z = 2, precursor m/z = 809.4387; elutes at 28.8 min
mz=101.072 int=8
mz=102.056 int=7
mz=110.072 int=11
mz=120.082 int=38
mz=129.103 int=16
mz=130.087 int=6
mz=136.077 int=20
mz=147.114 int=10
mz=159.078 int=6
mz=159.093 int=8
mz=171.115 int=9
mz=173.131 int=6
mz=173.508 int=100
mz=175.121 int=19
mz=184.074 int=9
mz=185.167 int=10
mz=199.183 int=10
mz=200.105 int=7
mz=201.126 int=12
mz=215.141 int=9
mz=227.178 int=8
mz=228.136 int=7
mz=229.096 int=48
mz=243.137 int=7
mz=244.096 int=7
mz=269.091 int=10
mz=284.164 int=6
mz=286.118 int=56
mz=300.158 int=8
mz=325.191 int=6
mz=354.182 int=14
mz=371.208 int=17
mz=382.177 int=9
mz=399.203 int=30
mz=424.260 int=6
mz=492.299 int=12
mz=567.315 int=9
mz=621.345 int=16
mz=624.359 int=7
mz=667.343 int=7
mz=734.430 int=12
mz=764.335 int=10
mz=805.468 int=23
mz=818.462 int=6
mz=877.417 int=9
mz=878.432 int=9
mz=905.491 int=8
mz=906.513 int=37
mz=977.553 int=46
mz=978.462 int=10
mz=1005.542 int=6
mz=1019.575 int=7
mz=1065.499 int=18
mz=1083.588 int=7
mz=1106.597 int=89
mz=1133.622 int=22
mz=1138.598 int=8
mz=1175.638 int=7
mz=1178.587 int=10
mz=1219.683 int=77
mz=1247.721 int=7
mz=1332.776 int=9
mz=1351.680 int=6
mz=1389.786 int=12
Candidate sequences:
1) NNGLIEATAIEAVFR - 99%
Calculated monoisotopic mass: 1616.8522 Da
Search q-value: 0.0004
Protein: Nuclear cap-binding protein complex subunit 1 (STO1, P34160)
Organism: Saccharomyces cerevisiae
Peak identities: y1 at 175.121, y4 at 492.299, y5 at 621.345, y6 at 734.430, y7 at 805.468, y8 at 906.513, y9 at 977.553, y10 at 1106.597, y11 at 1219.683, y12 at 1332.776, y13 at 1389.786, b2 at 229.096, b3 at 286.118, b4 at 399.203, b3-NH3 at 269.091, b4-NH3 at 382.177, a4 at 371.208, internal-GL at 171.115, internal-LI-CO at 199.183, internal-IE-CO at 215.141, internal-LI at 227.178, internal-IE at 243.137, internal-EAV at 300.158, E immonium at 102.056, F immonium at 120.082
Apparently also in the isolation window: TFIRPIYAGNIISTIEC[Carbamidomethyl]QAEK, charge 3, m/z 808.77; its peaks: y1 at 147.114, y6 at 764.335, y7 at 877.417, y8 at 978.462, b9 at 1019.575, y9 at 1065.499, b10 at 1133.622, y10 at 1178.587

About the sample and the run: Taxon: Saccharomyces cerevisiae. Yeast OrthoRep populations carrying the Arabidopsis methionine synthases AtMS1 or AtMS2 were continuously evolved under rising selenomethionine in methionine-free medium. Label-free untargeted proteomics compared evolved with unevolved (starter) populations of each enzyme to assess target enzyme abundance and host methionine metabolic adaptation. Proteins were proteolysed with trypsin. Fragmentation method: HCD.